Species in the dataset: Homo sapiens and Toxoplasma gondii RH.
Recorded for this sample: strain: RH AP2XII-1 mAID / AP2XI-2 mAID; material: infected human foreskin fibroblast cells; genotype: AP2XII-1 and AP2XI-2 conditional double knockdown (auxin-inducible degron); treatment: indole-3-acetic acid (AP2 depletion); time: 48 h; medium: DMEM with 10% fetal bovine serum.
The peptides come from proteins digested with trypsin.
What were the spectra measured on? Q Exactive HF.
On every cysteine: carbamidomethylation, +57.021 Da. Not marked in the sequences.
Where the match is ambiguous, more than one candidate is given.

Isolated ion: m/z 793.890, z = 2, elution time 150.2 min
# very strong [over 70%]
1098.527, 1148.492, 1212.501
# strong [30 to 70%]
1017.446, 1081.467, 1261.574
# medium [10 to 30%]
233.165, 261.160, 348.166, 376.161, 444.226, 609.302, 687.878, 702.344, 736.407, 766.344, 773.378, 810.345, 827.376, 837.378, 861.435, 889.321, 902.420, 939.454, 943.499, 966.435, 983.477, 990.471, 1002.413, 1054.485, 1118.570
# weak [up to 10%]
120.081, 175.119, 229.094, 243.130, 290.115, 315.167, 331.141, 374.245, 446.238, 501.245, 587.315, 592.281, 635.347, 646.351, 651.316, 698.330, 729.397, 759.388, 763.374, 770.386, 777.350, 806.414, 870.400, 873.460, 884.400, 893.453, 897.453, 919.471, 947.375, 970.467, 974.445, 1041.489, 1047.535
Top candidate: GGNFIGTLW(+31.99)YNQGK [probable]
Theoretical neutral mass: 1585.7525 Da
Explained intensity: 19%
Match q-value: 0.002
Protein: Nuclease and tudor domain-containing protein (BN1205_035920, B9PNS2)
Location: 618-631
Precursor neutral mass: 1585.765 Da
Residues whose order the peaks leave open: G1-N3, G6-L8, N11-K14
Interpreted peaks: 1098.527: y9, 348.166: a4, 810.345: y6-NH3, 609.302: y5, 827.376: y6, 376.161: b4, 446.238: y4, 229.094: b3, 120.081: immonium F, 592.281: y5-NH3, 315.167: y3-NH3